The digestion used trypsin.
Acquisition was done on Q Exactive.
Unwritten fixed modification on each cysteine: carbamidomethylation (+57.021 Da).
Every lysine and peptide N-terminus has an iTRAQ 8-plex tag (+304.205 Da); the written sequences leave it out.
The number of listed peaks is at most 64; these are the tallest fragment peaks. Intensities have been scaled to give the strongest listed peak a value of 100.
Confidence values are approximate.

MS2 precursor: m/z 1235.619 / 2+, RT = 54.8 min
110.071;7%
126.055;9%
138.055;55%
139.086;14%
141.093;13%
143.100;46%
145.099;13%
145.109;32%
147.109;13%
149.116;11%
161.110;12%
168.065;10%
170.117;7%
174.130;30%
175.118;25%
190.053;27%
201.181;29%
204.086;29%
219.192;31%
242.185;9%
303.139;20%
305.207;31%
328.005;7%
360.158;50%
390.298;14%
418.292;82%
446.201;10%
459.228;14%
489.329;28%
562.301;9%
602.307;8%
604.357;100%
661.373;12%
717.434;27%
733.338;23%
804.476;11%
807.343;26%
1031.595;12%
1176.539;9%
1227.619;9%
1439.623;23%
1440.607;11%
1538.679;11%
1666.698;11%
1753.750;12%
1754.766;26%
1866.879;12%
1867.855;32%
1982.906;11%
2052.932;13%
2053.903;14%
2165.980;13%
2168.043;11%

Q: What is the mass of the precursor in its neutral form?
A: The value is 2469.223 Da, the product of (m/z − 1.00728) and 2.

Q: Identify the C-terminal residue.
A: It is cysteine (C).

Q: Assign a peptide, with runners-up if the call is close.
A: IADISQVYTQNAEMRPLGC, confident, 99%

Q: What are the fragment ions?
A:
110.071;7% unassigned
126.055;9% unassigned
138.055;55% unassigned
139.086;14% unassigned
141.093;13% unassigned
143.100;46% unassigned
145.099;13% unassigned
145.109;32% unassigned
147.109;13% unassigned
149.116;11% unassigned
161.110;12% unassigned
168.065;10% unassigned
170.117;7% unassigned
174.130;30% unassigned
175.118;25% unassigned
190.053;27% unassigned
201.181;29% unassigned
204.086;29% unassigned
219.192;31% unassigned
242.185;9% unassigned
303.139;20% unassigned
305.207;31% cleaved tag
328.005;7% unassigned
360.158;50% unassigned
390.298;14% a1
418.292;82% b1
446.201;10% y4
459.228;14% unassigned
489.329;28% b2
562.301;9% unassigned
602.307;8% y5
604.357;100% b3
661.373;12% unassigned
717.434;27% b4
733.338;23% y6
804.476;11% b5
807.343;26% unassigned
1031.595;12% b7
1176.539;9% unassigned
1227.619;9% unassigned
1439.623;23% y12
1440.607;11% unassigned
1538.679;11% y13
1666.698;11% unassigned
1753.750;12% y15
1754.766;26% unassigned
1866.879;12% y16
1867.855;32% unassigned
1982.906;11% unassigned
2052.932;13% y18
2053.903;14% unassigned
2165.980;13% unassigned
2168.043;11% unassigned

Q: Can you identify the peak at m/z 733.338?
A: It is y6 at m/z 733.338: the last 6 residues (MRPLGC), charge 1+.

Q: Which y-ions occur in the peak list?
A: y4, y5, y6, y12, y13, y15, y16 and y18.

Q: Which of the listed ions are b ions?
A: b1, b2, b3, b4, b5 and b7.